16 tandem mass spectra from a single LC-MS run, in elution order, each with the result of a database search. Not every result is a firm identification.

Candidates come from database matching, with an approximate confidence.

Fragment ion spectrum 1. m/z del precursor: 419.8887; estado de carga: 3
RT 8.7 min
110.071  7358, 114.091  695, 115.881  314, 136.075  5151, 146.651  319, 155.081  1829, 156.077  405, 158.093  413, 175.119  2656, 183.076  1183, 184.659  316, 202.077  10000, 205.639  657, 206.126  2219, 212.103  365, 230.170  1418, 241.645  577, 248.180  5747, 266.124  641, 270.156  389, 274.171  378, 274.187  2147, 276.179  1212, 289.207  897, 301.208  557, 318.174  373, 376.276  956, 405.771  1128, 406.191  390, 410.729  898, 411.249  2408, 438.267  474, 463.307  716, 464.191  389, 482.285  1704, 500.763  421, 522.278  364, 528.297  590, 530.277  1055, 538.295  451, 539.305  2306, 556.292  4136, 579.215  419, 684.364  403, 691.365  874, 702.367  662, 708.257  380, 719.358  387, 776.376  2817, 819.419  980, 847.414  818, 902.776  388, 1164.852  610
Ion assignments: {"imm. H": 110.07, "imm. Y": 136.08, "y1-NH3": 158.09, "y1": 175.12, "y3(2+)": 206.13, "cleaved tag": 230.17, "y4(2+)": 241.65, "int. GAH": 266.12, "y5(2+)": 270.16, "y2": 274.19, "y8-NH3(2+)": 406.19, "y3": 411.25, "y4": 482.29, "y5-NH3": 522.28, "a4": 528.30, "y5": 539.31, "b4": 556.29, "a5": 691.37, "y6": 702.37, "b5": 719.36, "b6": 776.38, "a7": 819.42, "b7": 847.41}
Proposed peptide: (tmt)-EAGS(-h2o)YGAHVR
Conf.: tentative, 60%
Runners-up: (tmt)-E(-h2o)AGSYGAHVR [doubtful, 30%]
These differ only in where the modification sits.

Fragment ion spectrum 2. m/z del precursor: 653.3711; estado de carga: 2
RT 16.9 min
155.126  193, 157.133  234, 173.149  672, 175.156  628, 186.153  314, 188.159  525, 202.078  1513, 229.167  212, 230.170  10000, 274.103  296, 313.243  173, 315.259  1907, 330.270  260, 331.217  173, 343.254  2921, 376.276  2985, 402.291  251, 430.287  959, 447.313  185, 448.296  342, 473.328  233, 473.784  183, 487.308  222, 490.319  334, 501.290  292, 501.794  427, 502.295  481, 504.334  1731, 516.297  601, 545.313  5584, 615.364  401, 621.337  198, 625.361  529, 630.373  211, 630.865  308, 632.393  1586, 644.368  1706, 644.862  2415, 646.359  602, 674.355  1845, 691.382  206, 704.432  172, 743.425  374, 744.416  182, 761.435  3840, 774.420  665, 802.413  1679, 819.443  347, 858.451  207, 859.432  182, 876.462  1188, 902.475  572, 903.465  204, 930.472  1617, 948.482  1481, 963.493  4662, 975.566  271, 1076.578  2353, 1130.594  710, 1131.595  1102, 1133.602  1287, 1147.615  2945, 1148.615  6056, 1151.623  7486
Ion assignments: {"cleaved tag": 230.17, "a1": 315.26, "b1": 343.25, "y1": 376.28, "a2": 402.29, "b2": 430.29, "y2-NH3": 487.31, "y2": 504.33, "b3": 545.31, "y3-NH3": 615.36, "y3": 632.39, "prec-H2O(2+)": 644.37, "prec-NH3(2+)": 644.86, "a4": 646.36, "b4": 674.36, "y4-H2O": 743.43, "y4-NH3": 744.42, "y4": 761.44, "a5": 774.42, "b5": 802.41, "y5-H2O": 858.45, "y5-NH3": 859.43, "y5": 876.46, "a6": 902.48, "b6": 930.47, "y6": 963.49}
Proposed peptide: (tmt)-LSDEQQK(tmt)
Conf.: confident, 99%
Runners-up: -
Bonds covered: 6 of 6

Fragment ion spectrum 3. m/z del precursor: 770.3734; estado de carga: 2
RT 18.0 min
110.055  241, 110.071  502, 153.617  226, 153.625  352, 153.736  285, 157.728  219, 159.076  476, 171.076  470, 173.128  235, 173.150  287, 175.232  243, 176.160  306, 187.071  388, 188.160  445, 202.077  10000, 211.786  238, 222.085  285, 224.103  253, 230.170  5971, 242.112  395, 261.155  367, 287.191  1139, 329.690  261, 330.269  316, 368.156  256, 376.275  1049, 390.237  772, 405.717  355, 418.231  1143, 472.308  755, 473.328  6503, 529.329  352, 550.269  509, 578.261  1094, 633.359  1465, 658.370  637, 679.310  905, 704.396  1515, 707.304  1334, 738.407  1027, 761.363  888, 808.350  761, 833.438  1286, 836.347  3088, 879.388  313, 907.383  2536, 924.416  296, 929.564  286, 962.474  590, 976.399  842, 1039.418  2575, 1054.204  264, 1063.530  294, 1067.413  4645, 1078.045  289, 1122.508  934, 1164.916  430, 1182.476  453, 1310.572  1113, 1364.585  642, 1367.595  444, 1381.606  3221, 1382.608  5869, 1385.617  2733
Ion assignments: {"cleaved tag": 230.17, "b1": 287.19, "y1": 376.28, "a2": 390.24, "b2": 418.23, "y2": 473.33, "a3": 550.27, "b3": 578.26, "y3": 633.36, "a4": 679.31, "y4": 704.40, "b4": 707.30, "prec-H2O(2+)": 761.36, "a5": 808.35, "y5": 833.44, "b5": 836.35, "a6": 879.39, "b6": 907.38, "y6": 962.47, "a7": 1039.42, "b7": 1067.41, "y7": 1122.51}
Proposed peptide: (tmt)-GMC(cam)EEAC(cam)PK(tmt)
Conf.: confident, 99%
Runners-up: -
Bonds covered: 8 of 8

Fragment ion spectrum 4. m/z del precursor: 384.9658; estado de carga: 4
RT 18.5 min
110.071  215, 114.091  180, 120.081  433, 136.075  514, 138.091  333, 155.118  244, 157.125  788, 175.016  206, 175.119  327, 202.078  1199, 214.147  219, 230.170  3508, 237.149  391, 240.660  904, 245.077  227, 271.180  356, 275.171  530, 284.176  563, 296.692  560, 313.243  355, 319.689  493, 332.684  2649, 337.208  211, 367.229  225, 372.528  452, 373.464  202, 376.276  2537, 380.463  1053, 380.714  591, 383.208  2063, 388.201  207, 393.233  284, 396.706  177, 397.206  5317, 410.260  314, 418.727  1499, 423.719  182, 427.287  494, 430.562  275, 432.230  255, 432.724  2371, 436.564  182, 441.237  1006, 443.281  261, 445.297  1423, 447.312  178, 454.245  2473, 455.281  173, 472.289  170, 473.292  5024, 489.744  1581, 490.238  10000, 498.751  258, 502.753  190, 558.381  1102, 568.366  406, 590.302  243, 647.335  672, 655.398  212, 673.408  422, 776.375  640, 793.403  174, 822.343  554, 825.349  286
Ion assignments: {"imm. Y": 136.08, "y2-H2O(2+)": 214.15, "cleaved tag": 230.17, "int. DE": 245.08, "y3-NH3(2+)": 271.18, "b2(2+)": 275.17, "b3(2+)": 332.68, "y4(2+)": 337.21, "y1": 376.28, "prec-H2O(4+)": 380.46, "prec-H2O(4+)+i": 380.71, "b4-H2O(2+)": 388.20, "b1": 393.23, "b4(2+)": 397.21, "b5-H2O(2+)": 423.72, "y2-H2O": 427.29, "b5(2+)": 432.72, "y2": 445.30, "b6(2+)": 490.24, "y3": 558.38, "b3-NH3": 647.34, "y4-H2O": 655.40, "y4": 673.41, "b4-NH3": 776.38, "b4": 793.40}
Proposed peptide: (tmt)-YRDEADLS(-h2o)K(tmt)
Conf.: fairly confident, 90%
Runners-up: -
Bonds covered: 8 of 8

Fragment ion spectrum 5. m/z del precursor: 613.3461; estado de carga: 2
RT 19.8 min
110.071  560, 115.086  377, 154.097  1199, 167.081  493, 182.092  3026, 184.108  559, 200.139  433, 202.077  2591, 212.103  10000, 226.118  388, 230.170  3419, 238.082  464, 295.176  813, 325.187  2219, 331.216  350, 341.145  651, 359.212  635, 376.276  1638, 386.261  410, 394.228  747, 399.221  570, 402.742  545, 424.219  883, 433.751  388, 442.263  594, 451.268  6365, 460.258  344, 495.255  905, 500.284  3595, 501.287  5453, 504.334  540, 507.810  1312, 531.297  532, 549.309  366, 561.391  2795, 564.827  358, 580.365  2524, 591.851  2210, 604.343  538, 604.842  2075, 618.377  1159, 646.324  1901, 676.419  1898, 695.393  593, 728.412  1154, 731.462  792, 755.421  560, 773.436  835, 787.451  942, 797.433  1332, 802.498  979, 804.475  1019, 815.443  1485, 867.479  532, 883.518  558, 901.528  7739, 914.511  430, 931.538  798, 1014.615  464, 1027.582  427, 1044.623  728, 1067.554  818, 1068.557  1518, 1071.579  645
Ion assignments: {"cleaved tag": 230.17, "a1": 331.22, "b1": 359.21, "y1": 376.28, "b2": 460.26, "b3": 531.30, "y3": 580.37, "prec-H2O(2+)": 604.34, "b4": 646.32, "y4": 695.39, "y6": 867.48}
Proposed peptide: (tmt)-ETAN(deam)GFK(tmt)
Conf.: leaning, 65%
Runners-up: -

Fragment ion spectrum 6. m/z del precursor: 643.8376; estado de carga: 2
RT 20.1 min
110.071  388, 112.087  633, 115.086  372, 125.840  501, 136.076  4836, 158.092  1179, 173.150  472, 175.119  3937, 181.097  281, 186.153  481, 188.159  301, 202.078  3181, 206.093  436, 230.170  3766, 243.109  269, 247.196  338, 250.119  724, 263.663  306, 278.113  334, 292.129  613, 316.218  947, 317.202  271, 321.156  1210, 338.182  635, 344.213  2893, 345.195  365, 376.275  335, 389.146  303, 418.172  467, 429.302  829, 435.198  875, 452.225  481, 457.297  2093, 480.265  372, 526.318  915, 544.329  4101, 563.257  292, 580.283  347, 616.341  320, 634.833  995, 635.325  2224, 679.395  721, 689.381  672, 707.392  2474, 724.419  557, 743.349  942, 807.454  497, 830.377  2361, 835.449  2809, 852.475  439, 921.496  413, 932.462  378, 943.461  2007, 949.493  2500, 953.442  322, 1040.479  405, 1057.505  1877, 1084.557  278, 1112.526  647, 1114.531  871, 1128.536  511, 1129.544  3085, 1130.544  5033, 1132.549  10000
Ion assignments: {"imm. R-NH3": 112.09, "imm. Y": 136.08, "y1-NH3": 158.09, "y1": 175.12, "cleaved tag": 230.17, "int. QN": 243.11, "int. NY-CO": 250.12, "int. NY": 278.11, "int. YQ": 292.13, "a1": 316.22, "y2-NH3": 321.16, "y2": 338.18, "b1": 344.21, "a2": 429.30, "y3-NH3": 435.20, "y3": 452.23, "b2": 457.30, "b3-H2O": 526.32, "b3": 544.33, "y4-NH3": 563.26, "y4": 580.28, "prec-H2O(2+)": 634.83, "prec-NH3(2+)": 635.33, "a4": 679.40, "b4-H2O": 689.38, "b4": 707.39, "y5": 743.35, "a5": 807.45, "y6": 830.38, "b5": 835.45, "a6": 921.50, "b6-NH3": 932.46, "y7": 943.46, "b6": 949.49}
Proposed peptide: (tmt)-NLSYQNYR
Conf.: confident, 99%
Runners-up: -
Bonds covered: 7 of 7

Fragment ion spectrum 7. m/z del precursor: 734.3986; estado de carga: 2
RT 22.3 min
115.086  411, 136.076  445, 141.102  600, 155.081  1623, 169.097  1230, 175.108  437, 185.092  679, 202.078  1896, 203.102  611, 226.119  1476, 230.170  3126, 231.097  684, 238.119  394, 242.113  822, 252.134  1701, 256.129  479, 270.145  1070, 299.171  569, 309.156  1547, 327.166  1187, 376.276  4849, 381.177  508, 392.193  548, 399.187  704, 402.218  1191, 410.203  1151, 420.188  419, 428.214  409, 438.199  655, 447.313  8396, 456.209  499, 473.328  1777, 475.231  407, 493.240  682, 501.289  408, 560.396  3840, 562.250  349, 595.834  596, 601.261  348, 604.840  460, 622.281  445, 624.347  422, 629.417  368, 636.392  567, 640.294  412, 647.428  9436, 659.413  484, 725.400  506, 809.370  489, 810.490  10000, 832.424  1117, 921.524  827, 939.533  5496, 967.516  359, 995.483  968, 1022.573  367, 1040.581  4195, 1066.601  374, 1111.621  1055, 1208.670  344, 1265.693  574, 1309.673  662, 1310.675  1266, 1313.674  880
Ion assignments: {"imm. Y": 136.08, "int. PA-CO": 141.10, "int. GP": 155.08, "int. PA": 169.10, "a2": 175.11, "b2-H2O": 185.09, "b2": 203.10, "int. GPA": 226.12, "cleaved tag": 230.17, "int. TE": 231.10, "int. TGP-H2O": 238.12, "b3-H2O": 242.11, "int. PAT-H2O": 252.13, "int. TGP": 256.13, "int. PAT": 270.15, "int. TGPA": 327.17, "y1": 376.28, "int. PATE": 399.19, "b5-H2O": 410.20, "b5": 428.21, "y2": 447.31, "y3": 560.40, "int. PATEY": 562.25, "y9-H2O(2+)": 595.83, "y9(2+)": 604.84, "y10-H2O(2+)": 624.35, "y4-H2O": 629.42, "b7-H2O": 640.29, "y4": 647.43, "y5": 810.49, "y6-H2O": 921.52, "y6": 939.53, "y7-H2O": 1022.57, "y7": 1040.58, "y8": 1111.62, "y9": 1208.67, "y10": 1265.69}
Proposed peptide: TTGPATEYSIAK(tmt)
Conf.: confident, 99%
Runners-up: -
Bonds covered: 10 of 11

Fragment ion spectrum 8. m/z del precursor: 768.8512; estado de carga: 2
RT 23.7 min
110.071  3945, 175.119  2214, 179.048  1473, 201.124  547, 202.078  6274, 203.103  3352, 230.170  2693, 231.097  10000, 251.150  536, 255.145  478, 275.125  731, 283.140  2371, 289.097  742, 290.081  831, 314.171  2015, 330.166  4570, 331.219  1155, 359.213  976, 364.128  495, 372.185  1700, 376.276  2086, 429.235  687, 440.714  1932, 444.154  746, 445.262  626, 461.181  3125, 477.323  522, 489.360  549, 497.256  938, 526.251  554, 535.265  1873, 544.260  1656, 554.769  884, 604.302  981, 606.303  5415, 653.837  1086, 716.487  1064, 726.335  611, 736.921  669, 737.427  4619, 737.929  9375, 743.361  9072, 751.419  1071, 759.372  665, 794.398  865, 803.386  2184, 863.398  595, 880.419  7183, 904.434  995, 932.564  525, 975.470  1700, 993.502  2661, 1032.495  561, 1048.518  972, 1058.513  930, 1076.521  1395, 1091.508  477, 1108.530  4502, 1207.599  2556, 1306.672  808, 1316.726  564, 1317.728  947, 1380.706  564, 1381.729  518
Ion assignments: {"y1": 179.05, "cleaved tag": 230.17, "y2-H2O": 289.10, "y2-NH3": 290.08, "b1": 331.22, "y3": 364.13, "y4-NH3": 444.15, "b2": 445.26, "y4": 461.18, "b5": 803.39, "b6": 904.43, "b7": 975.47, "b8-H2O": 1058.51, "b8": 1076.52}
Proposed peptide: (tmt)-TNWGDTATPGQC(cam)
Conf.: fairly confident, 90%
Runners-up: -
Bonds covered: 8 of 11

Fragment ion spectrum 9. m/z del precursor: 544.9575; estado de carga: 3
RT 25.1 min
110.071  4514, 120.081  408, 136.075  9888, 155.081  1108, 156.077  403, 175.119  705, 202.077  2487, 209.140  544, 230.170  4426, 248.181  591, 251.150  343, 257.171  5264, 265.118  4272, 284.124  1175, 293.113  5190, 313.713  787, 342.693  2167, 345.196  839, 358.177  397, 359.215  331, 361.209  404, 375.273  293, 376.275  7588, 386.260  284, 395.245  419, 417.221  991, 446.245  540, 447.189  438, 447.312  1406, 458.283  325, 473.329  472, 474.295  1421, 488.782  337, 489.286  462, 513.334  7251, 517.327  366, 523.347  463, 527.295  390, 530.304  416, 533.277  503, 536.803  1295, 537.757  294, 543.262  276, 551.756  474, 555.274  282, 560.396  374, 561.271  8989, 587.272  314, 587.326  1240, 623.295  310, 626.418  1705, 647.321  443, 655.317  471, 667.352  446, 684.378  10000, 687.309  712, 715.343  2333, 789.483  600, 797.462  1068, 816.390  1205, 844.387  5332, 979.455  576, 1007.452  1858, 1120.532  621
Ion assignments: {"imm. H": 110.07, "imm. Y": 136.08, "int. PG": 155.08, "cleaved tag": 230.17, "int. LH": 251.15, "y2(2+)": 257.17, "int. EY-CO": 265.12, "int. PGE": 284.12, "int. EY": 293.11, "y3(2+)": 313.71, "b1": 345.20, "y1": 376.28, "y4(2+)": 395.25, "b2": 446.25, "int. PGEY": 447.19, "y2": 513.33, "a3": 533.28, "y7(2+)": 536.80, "b3-H2O": 543.26, "b3": 561.27, "y3": 626.42, "b5": 715.34, "y4": 789.48, "a6": 816.39, "b6": 844.39, "a7": 979.46, "b7": 1007.45, "b8": 1120.53}
Proposed peptide: (tmt)-N(deam)TDPGEYLHK(tmt)
Conf.: confident, 99%
Runners-up: -
Bonds covered: 8 of 9

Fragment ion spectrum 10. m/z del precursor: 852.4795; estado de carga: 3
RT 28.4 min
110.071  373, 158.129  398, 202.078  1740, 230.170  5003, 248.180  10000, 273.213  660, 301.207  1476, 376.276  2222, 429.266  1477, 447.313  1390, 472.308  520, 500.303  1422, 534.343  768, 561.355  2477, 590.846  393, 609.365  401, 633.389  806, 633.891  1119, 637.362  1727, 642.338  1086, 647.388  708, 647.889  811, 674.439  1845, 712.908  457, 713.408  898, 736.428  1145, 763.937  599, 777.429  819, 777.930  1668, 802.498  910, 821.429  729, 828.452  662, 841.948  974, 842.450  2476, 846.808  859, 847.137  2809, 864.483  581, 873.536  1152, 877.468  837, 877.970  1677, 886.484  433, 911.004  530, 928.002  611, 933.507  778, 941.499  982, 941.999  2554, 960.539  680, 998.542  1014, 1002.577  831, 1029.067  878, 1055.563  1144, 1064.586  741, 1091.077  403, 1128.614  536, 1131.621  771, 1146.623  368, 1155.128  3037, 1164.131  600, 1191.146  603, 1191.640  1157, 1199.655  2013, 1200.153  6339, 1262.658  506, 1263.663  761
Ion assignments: {"imm. H": 110.07, "cleaved tag": 230.17, "y1": 376.28, "y2": 447.31, "y3": 561.36, "y4": 674.44, "y5": 802.50, "y6": 873.54, "y7": 1002.58, "y8": 1131.62, "y9": 1262.66, "y9+i": 1263.66}
Proposed peptide: (tmt)-TRAQAHVQGIMEEAQLNAK(tmt) at M+2
Conf.: fairly confident, 85%
Runners-up: -
Bonds covered: 9 of 18

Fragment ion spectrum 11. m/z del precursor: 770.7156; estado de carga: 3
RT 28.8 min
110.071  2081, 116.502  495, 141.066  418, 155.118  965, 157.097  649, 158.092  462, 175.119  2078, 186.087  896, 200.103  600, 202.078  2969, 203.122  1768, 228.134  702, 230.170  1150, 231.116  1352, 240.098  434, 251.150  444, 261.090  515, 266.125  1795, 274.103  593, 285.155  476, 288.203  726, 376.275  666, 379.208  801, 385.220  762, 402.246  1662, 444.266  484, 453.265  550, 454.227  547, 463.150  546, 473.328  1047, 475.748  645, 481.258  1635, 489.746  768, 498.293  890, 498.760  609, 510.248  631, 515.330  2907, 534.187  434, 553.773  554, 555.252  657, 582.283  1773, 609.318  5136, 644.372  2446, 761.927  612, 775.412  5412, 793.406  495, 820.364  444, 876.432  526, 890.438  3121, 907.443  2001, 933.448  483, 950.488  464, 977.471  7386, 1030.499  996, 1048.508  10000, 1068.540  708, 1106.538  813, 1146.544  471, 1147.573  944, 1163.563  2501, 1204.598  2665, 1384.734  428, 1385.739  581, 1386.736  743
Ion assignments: {"imm. H": 110.07, "int. GV": 157.10, "y1-NH3": 158.09, "y1": 175.12, "int. QG": 186.09, "int. AQ": 200.10, "a2": 203.12, "int. IN": 228.13, "b2": 231.12, "int. IH": 251.15, "int. ME": 261.09, "int. HQ": 266.13, "int. ASD": 274.10, "int. QGV": 285.16, "y2": 288.20, "y6-H2O(2+)": 379.21, "y3-NH3": 385.22, "y3": 402.25, "a4": 453.27, "b9(2+)": 454.23, "int. SDME": 463.15, "b4": 481.26, "b10(2+)": 489.75, "int. MIHQ": 510.25, "y4": 515.33, "b11(2+)": 553.77, "b12(2+)": 582.28, "b5": 609.32, "y5": 644.37, "y6": 775.41, "b7": 793.41, "y7": 890.44, "b9": 907.44, "y8": 977.47, "y9-H2O": 1030.50, "y9": 1048.51, "b11": 1106.54, "b12-NH3": 1146.54, "y10": 1147.57, "b12": 1163.56, "y11": 1204.60}
Proposed peptide: VMIHQPSGGAQGVASDMEINLR
Conf.: confident, 99%
Runners-up: -
Bonds covered: 17 of 21

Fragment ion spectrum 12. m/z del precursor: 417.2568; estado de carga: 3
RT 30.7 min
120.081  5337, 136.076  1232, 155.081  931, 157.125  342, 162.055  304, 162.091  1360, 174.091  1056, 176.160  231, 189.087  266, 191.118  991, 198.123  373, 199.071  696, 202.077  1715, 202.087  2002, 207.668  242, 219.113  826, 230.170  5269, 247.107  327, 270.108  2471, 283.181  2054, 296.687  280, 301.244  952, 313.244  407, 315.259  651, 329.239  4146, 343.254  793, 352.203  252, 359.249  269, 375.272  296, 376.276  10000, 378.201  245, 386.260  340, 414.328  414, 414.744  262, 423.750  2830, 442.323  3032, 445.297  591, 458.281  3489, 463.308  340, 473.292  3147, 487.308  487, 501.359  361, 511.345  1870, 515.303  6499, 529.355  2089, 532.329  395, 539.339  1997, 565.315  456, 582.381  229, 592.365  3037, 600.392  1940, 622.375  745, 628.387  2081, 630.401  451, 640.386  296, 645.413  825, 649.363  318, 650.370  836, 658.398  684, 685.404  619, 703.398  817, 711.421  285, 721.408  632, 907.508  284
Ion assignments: {"imm. Y": 136.08, "cleaved tag": 230.17, "a1": 315.26, "b1": 343.25, "y1-NH3": 359.25, "y1": 376.28, "b2": 458.28, "a3": 487.31, "b3": 515.30, "y2": 539.34, "a4": 600.39, "y3": 622.38, "b4": 628.39, "b5": 711.42, "y6": 907.51}
Proposed peptide: (tmt)-IDGLT(-h2o)YK(tmt)
Conf.: fairly confident, 90%
Runners-up: -
Bonds covered: 6 of 6

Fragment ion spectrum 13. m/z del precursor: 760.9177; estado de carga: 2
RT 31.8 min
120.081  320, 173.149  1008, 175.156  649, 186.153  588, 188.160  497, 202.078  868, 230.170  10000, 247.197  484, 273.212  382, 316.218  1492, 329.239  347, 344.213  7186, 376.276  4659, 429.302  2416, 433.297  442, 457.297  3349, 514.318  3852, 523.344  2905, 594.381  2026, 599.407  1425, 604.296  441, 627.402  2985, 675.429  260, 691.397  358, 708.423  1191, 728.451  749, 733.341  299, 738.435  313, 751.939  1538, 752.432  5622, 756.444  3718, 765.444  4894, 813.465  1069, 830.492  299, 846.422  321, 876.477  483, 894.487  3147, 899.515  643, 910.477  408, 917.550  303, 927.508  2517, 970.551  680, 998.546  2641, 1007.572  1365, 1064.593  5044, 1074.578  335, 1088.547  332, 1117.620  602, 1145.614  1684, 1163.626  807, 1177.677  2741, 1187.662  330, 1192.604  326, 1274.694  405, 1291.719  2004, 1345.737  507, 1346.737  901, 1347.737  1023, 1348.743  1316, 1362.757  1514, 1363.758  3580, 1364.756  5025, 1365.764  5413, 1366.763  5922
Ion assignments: {"cleaved tag": 230.17, "b1": 329.24, "y1": 376.28, "y2": 433.30, "b3": 604.30, "y4": 675.43, "b4": 733.34, "b5": 846.42, "y6": 917.55, "b7": 1088.55, "y8": 1192.60}
Proposed peptide: (tmt)-VC(cam)DEILEGK(tmt)
Conf.: doubtful, 30%
Runners-up: -

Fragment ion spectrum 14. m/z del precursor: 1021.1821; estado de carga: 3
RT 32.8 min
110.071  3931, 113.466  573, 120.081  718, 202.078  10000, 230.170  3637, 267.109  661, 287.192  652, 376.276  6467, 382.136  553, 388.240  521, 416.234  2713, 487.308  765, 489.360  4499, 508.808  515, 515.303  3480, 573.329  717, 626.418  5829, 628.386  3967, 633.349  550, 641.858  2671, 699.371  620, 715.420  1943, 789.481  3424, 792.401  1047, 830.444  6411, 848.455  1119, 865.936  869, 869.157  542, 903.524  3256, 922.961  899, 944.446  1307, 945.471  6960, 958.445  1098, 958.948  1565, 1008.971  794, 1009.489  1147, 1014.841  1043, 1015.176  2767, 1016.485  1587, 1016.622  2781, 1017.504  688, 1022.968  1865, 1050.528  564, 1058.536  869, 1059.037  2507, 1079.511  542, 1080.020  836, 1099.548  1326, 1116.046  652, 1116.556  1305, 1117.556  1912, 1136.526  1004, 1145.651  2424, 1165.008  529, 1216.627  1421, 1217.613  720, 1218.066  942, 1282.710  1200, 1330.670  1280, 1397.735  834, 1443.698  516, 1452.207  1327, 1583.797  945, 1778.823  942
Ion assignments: {"imm. H": 110.07, "imm. F": 120.08, "cleaved tag": 230.17, "int. HE": 267.11, "b1": 287.19, "y1": 376.28, "int. EDH": 382.14, "a2": 388.24, "b2": 416.23, "a3": 487.31, "y2": 489.36, "y6(2+)": 508.81, "b3": 515.30, "y7(2+)": 573.33, "y3": 626.42, "b4": 628.39, "y8-NH3(2+)": 633.35, "y8(2+)": 641.86, "y9(2+)": 699.37, "b5": 715.42, "y4": 789.48, "y11(2+)": 792.40, "b6": 830.44, "y12(2+)": 865.94, "y5": 903.52, "y13(2+)": 922.96, "b7": 945.47, "b16(2+)": 958.45, "b16(2+)+i": 958.95, "prec-H2O(3+)": 1014.84, "prec-NH3(3+)": 1015.18, "b17(2+)": 1022.97, "y16(2+)": 1058.54, "y16(2+)+i": 1059.04, "b18(2+)": 1079.51, "b18(2+)+i": 1080.02, "b9-H2O": 1099.55, "y17(2+)": 1116.05, "y17(2+)+i": 1116.56, "b9": 1117.56, "b19(2+)": 1136.53, "y7": 1145.65, "b10": 1216.63, "b20(2+)": 1218.07, "y8": 1282.71, "b11": 1330.67, "y9": 1397.74, "y11": 1583.80, "b15": 1778.82}
Proposed peptide: (tmt)-GEVLSDN(deam)ATVNFGEDHELNYHLK(tmt) at M+1
Conf.: fairly confident, 90%
Runners-up: -
Bonds covered: 20 of 22

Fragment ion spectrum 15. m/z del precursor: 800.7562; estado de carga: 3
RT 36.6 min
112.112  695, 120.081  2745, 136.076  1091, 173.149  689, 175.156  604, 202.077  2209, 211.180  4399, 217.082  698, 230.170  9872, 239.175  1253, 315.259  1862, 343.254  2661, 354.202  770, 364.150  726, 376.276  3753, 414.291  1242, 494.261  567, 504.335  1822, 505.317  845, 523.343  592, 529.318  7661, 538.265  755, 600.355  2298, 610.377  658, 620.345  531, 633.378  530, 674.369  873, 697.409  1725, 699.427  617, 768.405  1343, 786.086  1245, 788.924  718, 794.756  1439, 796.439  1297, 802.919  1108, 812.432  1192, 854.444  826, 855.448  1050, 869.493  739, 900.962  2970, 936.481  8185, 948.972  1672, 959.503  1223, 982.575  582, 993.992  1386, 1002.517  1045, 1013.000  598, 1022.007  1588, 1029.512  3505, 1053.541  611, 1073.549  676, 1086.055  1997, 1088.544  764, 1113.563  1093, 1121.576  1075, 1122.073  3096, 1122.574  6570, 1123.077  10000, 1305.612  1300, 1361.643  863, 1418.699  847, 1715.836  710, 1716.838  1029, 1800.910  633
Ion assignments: {"imm. Y": 136.08, "cleaved tag": 230.17, "a1": 315.26, "b1": 343.25, "y1": 376.28, "b2": 414.29, "y2": 504.34, "b3": 529.32, "b4": 600.36, "y3": 633.38, "b5": 697.41, "prec-H2O(3+)": 794.76, "y4": 796.44, "b7": 869.49, "y13(2+)": 900.96, "y14(2+)": 936.48, "b8": 982.58, "y15(2+)": 993.99, "y16(2+)": 1029.51, "y6": 1053.54, "y8": 1305.61, "y9": 1418.70, "y13": 1800.91}
Proposed peptide: (tmt)-LADAPATLITEQEYEQK(tmt), carrying a sodium ion in place of a proton (+21.982 Da) at an undetermined site
Conf.: fairly confident, 90%
Runners-up: -

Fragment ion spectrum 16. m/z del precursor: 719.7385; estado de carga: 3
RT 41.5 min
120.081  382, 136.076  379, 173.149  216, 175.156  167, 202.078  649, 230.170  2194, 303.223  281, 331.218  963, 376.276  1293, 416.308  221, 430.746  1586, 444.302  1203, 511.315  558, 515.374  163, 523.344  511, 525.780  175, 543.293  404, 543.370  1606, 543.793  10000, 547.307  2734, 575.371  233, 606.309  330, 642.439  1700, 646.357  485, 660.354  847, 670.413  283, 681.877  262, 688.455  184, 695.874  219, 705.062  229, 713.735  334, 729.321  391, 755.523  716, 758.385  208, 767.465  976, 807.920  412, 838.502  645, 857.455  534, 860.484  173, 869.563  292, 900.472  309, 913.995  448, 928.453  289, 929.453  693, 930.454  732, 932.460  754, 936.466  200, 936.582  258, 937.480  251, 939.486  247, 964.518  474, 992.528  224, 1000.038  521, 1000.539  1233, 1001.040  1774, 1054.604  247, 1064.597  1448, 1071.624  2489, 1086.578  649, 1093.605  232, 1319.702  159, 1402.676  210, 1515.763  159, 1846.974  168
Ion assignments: {"imm. F": 120.08, "cleaved tag": 230.17, "a1": 303.22, "b1": 331.22, "y1": 376.28, "a2": 416.31, "b2": 444.30, "a3": 515.37, "y2": 523.34, "b3": 543.37, "y7(2+)": 543.79, "b4": 642.44, "y3": 670.41, "prec-H2O(3+)": 713.74, "b5": 755.52, "y11(2+)": 758.39, "y4": 767.47, "y12(2+)": 807.92, "y5": 838.50, "y13(2+)": 857.46, "b6": 869.56, "y14(2+)": 914.00, "b8-NH3": 1054.60, "b8": 1071.62, "y7": 1086.58, "b10": 1319.70, "y10": 1402.68, "y11": 1515.76}
Proposed peptide: (tmt)-TIVVINSDPEAPFFK(tmt) plus a sodium ion in place of a proton (+21.982 Da), site not determined
Conf.: fairly confident, 90%
Runners-up: -

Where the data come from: Organism of origin: Chryseobacterium sp. P567. Sample details: strain: WX1; material: cells; time: 24 h; medium: doxycycline degradation medium. Proteolysis: trypsin. Data were collected with HCD fragmentation on Orbitrap Exploris 480.